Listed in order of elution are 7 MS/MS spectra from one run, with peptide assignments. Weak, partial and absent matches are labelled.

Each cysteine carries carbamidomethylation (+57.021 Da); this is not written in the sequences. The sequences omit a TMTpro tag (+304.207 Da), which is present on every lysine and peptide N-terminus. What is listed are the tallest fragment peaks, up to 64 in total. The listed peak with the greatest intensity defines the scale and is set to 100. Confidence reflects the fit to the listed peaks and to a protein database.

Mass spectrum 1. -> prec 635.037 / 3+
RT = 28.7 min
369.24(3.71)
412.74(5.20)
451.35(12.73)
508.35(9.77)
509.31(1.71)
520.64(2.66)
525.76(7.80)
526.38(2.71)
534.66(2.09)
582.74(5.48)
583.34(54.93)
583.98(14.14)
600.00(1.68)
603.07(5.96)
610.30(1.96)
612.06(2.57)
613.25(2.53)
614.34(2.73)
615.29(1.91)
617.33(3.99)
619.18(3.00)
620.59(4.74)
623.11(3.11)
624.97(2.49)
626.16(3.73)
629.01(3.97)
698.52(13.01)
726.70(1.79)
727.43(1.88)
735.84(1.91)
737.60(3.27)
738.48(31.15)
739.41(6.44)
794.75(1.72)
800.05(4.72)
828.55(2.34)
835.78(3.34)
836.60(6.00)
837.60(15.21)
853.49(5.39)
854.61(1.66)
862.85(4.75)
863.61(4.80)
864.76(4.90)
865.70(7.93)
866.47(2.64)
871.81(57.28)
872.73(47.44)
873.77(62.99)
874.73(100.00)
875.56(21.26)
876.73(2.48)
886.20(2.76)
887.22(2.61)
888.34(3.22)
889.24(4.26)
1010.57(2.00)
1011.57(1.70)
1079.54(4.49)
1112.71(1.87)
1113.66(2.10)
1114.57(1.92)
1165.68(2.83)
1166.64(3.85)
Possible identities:
1) KSPEN[Deamidated]TEGK (98%)
Share of listed intensity explained: 27%
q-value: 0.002
Peaks accounted for: 451.35 y1; 508.35 y2; 509.31 y2 isotope; 583.34 b5 2+; 583.98 y8 2+; 698.52 b7 2+; 737.60 b1; 738.48 y4; 739.41 y4 isotope; 853.49 y5; 854.61 y5 isotope; 1079.54 y7; 1165.68 b5; 1166.64 y8

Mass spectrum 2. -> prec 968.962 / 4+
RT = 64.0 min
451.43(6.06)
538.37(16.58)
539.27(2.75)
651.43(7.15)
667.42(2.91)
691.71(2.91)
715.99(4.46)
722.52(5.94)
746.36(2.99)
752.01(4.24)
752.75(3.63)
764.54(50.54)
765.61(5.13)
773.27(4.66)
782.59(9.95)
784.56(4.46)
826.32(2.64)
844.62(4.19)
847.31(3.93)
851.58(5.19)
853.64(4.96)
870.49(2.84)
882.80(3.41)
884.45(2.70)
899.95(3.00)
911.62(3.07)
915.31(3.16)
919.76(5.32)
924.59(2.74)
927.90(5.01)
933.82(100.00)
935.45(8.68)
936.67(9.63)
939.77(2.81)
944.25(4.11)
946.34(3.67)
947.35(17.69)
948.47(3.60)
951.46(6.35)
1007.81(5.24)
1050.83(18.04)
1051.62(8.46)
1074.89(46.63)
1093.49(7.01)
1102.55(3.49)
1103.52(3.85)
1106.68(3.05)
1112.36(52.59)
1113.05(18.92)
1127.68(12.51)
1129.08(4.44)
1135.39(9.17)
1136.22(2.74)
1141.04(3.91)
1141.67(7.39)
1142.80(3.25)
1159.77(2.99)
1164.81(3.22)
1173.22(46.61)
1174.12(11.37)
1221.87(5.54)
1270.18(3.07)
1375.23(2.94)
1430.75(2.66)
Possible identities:
1) TLTHEHLAMTFDCCYCPPPPCQEAISK at M+1 (90%)
Share of listed intensity explained: 44%
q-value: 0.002
Peaks accounted for: 451.43 y1; 538.37 y2; 539.27 y2 isotope; 651.43 y3; 722.52 y4; 764.54 y11 2+; 782.59 b16 3+; 1050.83 b23 3+; 1074.89 b24 3+; 1112.36 b25 3+; 1135.39 b26-H2O 3+ or y16-NH3 2+; 1173.22 b16 2+; 1270.18 b18 2+; 1430.75 y10

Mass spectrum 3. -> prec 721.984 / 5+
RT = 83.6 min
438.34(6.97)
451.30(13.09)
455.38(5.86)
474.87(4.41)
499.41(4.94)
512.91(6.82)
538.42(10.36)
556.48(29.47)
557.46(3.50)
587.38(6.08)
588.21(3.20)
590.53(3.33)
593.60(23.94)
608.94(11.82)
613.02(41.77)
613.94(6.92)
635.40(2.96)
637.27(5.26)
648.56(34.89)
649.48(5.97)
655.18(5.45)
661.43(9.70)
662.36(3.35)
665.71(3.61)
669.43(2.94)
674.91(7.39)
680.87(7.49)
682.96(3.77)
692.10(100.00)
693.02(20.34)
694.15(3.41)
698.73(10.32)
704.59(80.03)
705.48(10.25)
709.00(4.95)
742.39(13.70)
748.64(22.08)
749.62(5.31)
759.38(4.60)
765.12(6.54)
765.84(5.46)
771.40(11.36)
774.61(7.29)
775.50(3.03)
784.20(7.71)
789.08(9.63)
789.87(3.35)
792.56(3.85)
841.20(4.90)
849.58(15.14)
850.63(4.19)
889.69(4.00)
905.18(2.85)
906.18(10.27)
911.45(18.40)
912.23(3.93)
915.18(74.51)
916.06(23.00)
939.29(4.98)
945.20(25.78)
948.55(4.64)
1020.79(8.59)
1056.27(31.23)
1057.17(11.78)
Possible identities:
1) VADALTN[Deamidated]AVAHVDDMPNALSALSDLHAHK (80%)
Peaks accounted for: 451.30 y1; 556.48 y7 2+; 593.60 y14 3+; 613.02 y8 2+; 648.56 y9 2+; 661.43 b4; 662.36 b4 isotope; 692.10 y10 2+; 748.64 y11 2+; 774.61 b5; 775.50 b5 isotope; 849.58 b14 2+; 889.69 y14 2+; 906.18 b15-H2O 2+; 911.45 y23 3+; 915.18 b15 2+; 945.20 y24 3+; 1020.79 b17 2+; 1056.27 b18 2+

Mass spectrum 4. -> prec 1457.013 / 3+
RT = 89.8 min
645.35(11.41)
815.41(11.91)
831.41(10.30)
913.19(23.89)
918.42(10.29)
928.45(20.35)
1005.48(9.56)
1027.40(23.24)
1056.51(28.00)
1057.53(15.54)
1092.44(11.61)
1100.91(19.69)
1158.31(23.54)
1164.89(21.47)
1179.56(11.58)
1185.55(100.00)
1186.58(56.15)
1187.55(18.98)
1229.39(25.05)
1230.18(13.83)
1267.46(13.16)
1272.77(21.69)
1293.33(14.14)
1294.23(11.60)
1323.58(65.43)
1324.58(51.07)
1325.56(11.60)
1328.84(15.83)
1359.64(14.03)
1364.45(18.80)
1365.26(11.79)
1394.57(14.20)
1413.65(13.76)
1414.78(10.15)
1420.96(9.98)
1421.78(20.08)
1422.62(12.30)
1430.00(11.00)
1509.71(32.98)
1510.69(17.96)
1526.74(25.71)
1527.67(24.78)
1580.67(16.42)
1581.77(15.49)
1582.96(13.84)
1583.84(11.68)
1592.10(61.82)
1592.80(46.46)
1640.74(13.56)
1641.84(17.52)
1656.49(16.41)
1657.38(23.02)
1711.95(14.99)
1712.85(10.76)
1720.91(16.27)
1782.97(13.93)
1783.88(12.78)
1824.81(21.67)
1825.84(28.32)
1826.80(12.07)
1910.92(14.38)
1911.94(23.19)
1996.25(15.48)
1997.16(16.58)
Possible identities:
1) MYTDIQEPMLNAAQEQFGGNPFASVGSSSSSGEGTQPSR at M+2 (50%)
2) MYTDIQEPMLNAAQEQFGGN[Deamidated]PFASVGSSSSSGEGTQPSR at M+1 (35%)
3) MYTDIQEPMLN[Deamidated]AAQEQFGGNPFASVGSSSSSGEGTQPSR at M+1 (5%)
Peaks accounted for, assuming the first: 645.35 y6; 815.41 b4; 831.41 y8; 913.19 y19 2+; 918.42 y9; 928.45 b5; 1005.48 y10; 1027.40 y22 2+; 1056.51 b6; 1057.53 b6 isotope; 1092.44 y11; 1100.91 y23 2+; 1164.89 y24 2+; 1179.56 y12; 1185.55 b7; 1186.58 b7 isotope; 1229.39 y25 2+; 1293.33 y26 2+; 1323.58 y14; 1324.58 y14 isotope; 1328.84 y27 2+; 1364.45 y28 2+; 1413.65 b9; 1414.78 b9 isotope; 1422.62 y15; 1430.00 b23 2+; 1509.71 y16; 1510.69 y16 isotope; 1526.74 b10; 1527.67 b10 isotope; 1580.67 y17; 1581.77 y17 isotope; 1592.10 y32 2+; 1640.74 b11; 1656.49 y33 2+; 1711.95 b12 or y34-NH3 2+; 1782.97 b13; 1783.88 b13 isotope; 1824.81 y19; 1910.92 b14

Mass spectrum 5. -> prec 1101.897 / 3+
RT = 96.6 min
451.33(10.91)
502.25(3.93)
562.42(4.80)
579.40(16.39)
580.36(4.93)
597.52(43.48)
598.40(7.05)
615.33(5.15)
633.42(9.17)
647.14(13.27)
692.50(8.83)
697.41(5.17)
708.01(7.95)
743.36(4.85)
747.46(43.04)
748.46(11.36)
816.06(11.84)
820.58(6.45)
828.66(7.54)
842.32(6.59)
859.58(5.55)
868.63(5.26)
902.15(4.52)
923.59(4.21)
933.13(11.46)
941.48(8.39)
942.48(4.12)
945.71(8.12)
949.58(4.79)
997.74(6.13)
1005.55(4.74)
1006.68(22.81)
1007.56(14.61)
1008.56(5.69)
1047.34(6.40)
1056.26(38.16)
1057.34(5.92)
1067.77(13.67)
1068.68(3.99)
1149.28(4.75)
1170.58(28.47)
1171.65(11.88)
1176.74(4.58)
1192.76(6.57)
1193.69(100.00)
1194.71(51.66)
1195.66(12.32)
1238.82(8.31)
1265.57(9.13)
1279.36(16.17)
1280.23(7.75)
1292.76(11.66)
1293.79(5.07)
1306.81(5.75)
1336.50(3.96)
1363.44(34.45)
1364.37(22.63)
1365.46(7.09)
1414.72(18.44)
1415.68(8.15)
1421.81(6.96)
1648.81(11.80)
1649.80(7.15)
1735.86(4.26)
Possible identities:
1) NTLNPYYN[Deamidated]ESFSFEVPFEQIQK (95%)
Share of listed intensity explained: 79%
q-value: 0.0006
Peaks accounted for: 451.33 y1; 502.25 b2-H2O; 562.42 y2-NH3; 579.40 y2; 580.36 y2 isotope; 597.52 y7 2+; 615.33 b3-H2O; 633.42 b3; 647.14 y8 2+; 692.50 y3; 747.46 b4; 748.46 b4 isotope; 816.06 b11-H2O 2+; 820.58 y4; 828.66 y11 2+; 859.58 b12-H2O 2+; 868.63 b12 2+; 902.15 y12 2+; 933.13 b13-H2O 2+; 945.71 y13 2+; 949.58 y5; 1006.68 b14 2+; 1056.26 b15 2+; 1067.77 y15 2+; 1149.28 y16 2+; 1170.58 b7; 1171.65 b7 isotope; 1176.74 y7-NH3; 1193.69 y7; 1194.71 y7 isotope; 1279.36 y18 2+; 1292.76 y8; 1293.79 y8 isotope; 1306.81 b19 2+; 1363.44 b20 2+; 1414.72 b9; 1415.68 b9 isotope; 1421.81 y9; 1648.81 b11; 1649.80 b11 isotope; 1735.86 b12

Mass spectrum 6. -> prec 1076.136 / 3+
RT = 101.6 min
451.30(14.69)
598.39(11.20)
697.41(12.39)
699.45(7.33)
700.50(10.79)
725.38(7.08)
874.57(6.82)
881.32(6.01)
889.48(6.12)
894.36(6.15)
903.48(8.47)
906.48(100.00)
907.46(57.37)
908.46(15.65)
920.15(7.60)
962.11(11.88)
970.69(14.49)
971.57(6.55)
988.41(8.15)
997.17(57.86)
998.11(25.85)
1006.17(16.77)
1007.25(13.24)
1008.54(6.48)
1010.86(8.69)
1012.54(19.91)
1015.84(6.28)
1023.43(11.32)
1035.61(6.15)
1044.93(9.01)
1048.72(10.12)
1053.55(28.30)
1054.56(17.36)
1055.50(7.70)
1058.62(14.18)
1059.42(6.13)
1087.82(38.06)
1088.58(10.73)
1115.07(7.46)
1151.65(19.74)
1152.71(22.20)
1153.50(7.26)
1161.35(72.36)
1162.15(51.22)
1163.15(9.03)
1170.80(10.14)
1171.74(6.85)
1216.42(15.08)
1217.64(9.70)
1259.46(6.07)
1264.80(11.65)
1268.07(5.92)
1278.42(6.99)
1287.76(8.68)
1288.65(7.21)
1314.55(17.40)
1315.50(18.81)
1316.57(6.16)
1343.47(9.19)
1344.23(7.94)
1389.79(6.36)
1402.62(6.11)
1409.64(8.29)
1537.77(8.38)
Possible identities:
1) NWCEEQYSGGCYTAYFPPGIMTQY (90%)
Share of listed intensity explained: 50%
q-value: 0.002
Peptide ends: one end was not made by the enzyme
Peaks accounted for: 889.48 y8-NH3; 894.36 b4; 906.48 y8; 907.46 y8 isotope; 920.15 b12 2+; 970.69 b13 2+; 997.17 b14-H2O 2+; 1006.17 b14 2+; 1023.43 b5; 1035.61 y9-H2O; 1053.55 y9; 1054.56 y9 isotope; 1087.82 b15 2+; 1151.65 b6; 1161.35 b16 2+; 1287.76 y11; 1288.65 y11 isotope; 1314.55 b7; 1343.47 b20 2+

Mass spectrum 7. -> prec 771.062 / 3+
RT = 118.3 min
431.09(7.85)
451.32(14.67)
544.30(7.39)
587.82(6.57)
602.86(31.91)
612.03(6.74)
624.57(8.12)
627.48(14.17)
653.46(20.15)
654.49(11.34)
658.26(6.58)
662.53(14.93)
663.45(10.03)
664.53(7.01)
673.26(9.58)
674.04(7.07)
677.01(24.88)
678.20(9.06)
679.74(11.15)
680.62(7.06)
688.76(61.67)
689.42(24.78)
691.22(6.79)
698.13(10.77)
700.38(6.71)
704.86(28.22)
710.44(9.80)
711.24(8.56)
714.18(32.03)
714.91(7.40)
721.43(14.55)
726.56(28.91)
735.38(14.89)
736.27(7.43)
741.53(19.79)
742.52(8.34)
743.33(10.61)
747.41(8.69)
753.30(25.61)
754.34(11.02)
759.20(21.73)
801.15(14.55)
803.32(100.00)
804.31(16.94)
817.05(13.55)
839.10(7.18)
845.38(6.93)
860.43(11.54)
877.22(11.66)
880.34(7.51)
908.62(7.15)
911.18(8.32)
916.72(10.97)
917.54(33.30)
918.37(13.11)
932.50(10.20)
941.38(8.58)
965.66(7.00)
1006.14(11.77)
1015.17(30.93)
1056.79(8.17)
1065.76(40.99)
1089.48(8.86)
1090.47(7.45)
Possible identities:
1) SMVILTSSVTAGTAEEFTY (90%)
Share of listed intensity explained: 30%
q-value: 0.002
Peptide ends: one end was not made by the enzyme
Peaks accounted for: 602.86 b9-H2O 2+; 612.03 b9 2+; 662.53 b10 2+; 698.13 b11 2+; 726.56 b12 2+; 735.38 b4; 736.27 b4 isotope; 759.20 y6; 860.43 y7; 877.22 b15 2+; 917.54 y8; 918.37 y8 isotope; 1015.17 b17 2+; 1056.79 b18-H2O 2+; 1065.76 b18 2+; 1089.48 y10; 1090.47 y10 isotope

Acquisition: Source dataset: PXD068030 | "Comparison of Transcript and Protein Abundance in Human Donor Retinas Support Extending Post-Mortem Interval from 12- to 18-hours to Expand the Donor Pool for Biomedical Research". Sample from Homo sapiens. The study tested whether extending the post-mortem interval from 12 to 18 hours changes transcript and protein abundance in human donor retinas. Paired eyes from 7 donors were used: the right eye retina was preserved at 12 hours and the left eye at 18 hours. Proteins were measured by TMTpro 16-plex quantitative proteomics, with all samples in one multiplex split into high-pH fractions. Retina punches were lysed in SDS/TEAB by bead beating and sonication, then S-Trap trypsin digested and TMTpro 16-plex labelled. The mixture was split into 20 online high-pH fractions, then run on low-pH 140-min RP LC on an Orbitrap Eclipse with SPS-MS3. Sample details: material: retina (macular punch inferior to fovea); mixed in multiplex: post-mortem interval 12 h and 18 h, 7 donors; fraction: high pH fraction 27% acetonitrile. The sample was digested using trypsin. Peptides were fragmented with CID and the spectra were recorded on Orbitrap Eclipse. Fragment masses are of low resolution, good to about 0.5 m/z.